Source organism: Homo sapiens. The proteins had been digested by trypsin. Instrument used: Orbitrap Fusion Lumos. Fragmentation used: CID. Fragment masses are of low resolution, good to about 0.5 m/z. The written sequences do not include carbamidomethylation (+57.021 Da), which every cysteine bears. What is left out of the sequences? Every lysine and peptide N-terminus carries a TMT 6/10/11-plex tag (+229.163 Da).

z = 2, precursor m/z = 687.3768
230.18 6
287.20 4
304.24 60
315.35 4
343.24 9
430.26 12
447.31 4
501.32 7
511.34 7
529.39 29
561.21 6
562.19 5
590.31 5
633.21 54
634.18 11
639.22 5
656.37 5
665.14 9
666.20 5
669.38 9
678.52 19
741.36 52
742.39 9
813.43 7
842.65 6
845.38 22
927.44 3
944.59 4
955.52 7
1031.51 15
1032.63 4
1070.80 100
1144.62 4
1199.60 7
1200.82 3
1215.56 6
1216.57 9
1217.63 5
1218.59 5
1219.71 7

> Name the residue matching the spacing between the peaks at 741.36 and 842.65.
The residue matching the gap of 101.29 is threonine (T), residue mass 101.05.

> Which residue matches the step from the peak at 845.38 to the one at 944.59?
A residue mass of 99.07, that of valine (V), matches the observed gap of 99.21.

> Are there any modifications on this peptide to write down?
None to report.

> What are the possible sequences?
LSVPDTIDER (almost certain, 99%)

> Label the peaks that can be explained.
287.20 = y2-NH3, 304.24 = y2, 315.35 = a1, 343.24 = b1, 430.26 = b2, 501.32 = a3, 511.34 = b3-H2O, 529.39 = b3, 633.21 = y5, 634.18 = y5 iso1, 678.52 = precursor-H2O(2+), 741.36 = b5, 742.39 = b5 iso1, 842.65 = b6, 845.38 = y7, 927.44 = y8-NH3, 944.59 = y8, 955.52 = b7, 1031.51 = y9, 1032.63 = y9 iso1, 1199.60 = b9

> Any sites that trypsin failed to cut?
No missed sites.

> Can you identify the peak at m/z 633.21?
Identity of m/z 633.21: y5 - the last 5 residues (TIDER), charge 1+.

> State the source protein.
Plastin-2 (LCP1, P13796), residues 169 to 178; the same sequence is also encoded elsewhere (other genes: 1).